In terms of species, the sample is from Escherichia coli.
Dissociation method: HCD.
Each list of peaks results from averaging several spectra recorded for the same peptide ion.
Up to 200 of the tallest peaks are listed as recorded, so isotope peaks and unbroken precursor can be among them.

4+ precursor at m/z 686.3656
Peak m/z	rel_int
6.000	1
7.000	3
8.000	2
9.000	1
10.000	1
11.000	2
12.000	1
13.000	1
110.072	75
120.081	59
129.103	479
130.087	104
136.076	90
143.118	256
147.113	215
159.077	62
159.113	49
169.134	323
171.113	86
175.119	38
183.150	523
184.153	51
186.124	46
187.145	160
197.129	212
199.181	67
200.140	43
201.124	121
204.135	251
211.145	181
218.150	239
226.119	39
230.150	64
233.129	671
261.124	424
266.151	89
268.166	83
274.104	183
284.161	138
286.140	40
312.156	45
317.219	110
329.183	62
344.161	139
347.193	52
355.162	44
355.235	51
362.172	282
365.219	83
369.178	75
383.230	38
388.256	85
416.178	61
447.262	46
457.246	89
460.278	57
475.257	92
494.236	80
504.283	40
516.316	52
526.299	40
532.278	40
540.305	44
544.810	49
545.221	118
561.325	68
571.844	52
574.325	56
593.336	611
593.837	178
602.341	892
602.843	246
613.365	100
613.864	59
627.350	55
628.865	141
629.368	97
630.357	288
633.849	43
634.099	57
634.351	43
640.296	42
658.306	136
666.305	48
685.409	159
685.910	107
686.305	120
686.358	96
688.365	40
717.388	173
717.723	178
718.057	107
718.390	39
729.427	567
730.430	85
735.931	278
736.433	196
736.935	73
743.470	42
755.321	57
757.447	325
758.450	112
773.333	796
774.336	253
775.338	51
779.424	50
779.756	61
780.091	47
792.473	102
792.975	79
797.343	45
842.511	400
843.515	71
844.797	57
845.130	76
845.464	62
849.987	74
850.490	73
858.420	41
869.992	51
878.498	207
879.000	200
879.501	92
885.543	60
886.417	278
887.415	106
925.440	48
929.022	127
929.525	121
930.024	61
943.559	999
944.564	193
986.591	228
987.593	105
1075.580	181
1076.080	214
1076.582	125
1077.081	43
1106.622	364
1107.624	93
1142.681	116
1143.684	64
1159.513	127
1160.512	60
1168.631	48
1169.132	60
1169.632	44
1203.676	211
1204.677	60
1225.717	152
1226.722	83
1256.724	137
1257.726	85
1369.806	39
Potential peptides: {"KDGDELDITGDLTLNGVTKPVTLEAK": "99%"}
Calculated monoisotopic mass: 2741.4335 Da | Explained intensity: 35% | Cleavages seen: 20 of 25 | Source protein: Protein YceI (yceI, P0A8X2) | Organism: Escherichia coli | Stretches of unproven order: K1-D4, G16-V17, P20-V21
Explained peaks: 147.113 (y1) | 218.150 (y2) | 347.193 (y3) | 460.278 (y4) | 561.325 (y5) | 757.447 (y7) | 885.543 (y8) | 986.591 (y9) | 1142.681 (y11) | 571.844 (y11²⁺) | 1256.724 (y12) | 628.865 (y12²⁺) | 1369.806 (y13) | 735.931 (y14²⁺) | 792.473 (y15²⁺) | 849.987 (y16²⁺) | 878.498 (y17²⁺) | 929.022 (y18²⁺) | 416.178 (b4) | 545.221 (b5) | 658.306 (b6) | 773.333 (b7) | 886.417 (b8) | 494.236 (b9²⁺) | 1159.513 (b11) | 129.103 (y1-H2O) | 130.087 (y1-NH3) | 200.140 (y2-H2O) | 201.124 (y2-NH3) | 329.183 (y3-H2O) | 869.992 (y17-NH3²⁺) | 226.119 (b2-H2O) | 640.296 (b6-H2O) | 755.321 (b7-H2O) | 858.420 (a8) | 686.358 (parent⁴⁺) | 274.104 (internal TGD) | 286.140 (internal GDL) | 540.305 (internal PVTLE) | 629.368 (y12²⁺ M+1) | 736.433 (y14²⁺ M+1) | 736.935 (y14²⁺ M+2) | 758.450 (y7 M+1) | 774.336 (b7 M+1) | 775.338 (b7 M+2) | 792.975 (y15²⁺ M+1) | 850.490 (y16²⁺ M+1) | 879.000 (y17²⁺ M+1) | 879.501 (y17²⁺ M+2) | 887.415 (b8 M+1) | 929.525 (y18²⁺ M+1) | 930.024 (y18²⁺ M+2) | 987.593 (y9 M+1) | 1143.684 (y11 M+1) | 1160.512 (b11 M+1) | 1257.726 (y12 M+1)